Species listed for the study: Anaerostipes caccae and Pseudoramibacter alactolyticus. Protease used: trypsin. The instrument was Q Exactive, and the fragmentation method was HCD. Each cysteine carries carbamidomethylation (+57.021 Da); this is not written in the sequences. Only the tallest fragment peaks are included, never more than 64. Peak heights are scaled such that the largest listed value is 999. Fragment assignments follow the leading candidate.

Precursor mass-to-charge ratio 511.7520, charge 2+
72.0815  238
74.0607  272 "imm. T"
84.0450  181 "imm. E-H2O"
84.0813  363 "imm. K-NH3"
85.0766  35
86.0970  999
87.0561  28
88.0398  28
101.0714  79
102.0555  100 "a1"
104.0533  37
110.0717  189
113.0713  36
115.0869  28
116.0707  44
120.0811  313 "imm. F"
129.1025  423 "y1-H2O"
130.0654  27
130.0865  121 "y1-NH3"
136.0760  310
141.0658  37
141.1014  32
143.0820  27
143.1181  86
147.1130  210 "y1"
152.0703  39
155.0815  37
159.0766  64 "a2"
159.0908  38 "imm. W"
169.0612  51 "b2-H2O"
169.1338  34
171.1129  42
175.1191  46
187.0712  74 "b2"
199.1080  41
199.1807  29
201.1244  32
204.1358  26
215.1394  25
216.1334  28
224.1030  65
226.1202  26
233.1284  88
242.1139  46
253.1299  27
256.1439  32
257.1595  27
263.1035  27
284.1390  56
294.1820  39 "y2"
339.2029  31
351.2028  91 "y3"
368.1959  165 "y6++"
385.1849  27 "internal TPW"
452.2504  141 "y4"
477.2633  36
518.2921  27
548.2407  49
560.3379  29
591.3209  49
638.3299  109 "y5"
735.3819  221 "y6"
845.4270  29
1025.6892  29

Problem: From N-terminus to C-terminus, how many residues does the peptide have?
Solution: 9 residues in total.

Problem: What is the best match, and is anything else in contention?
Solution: EGTPWTGFK 99%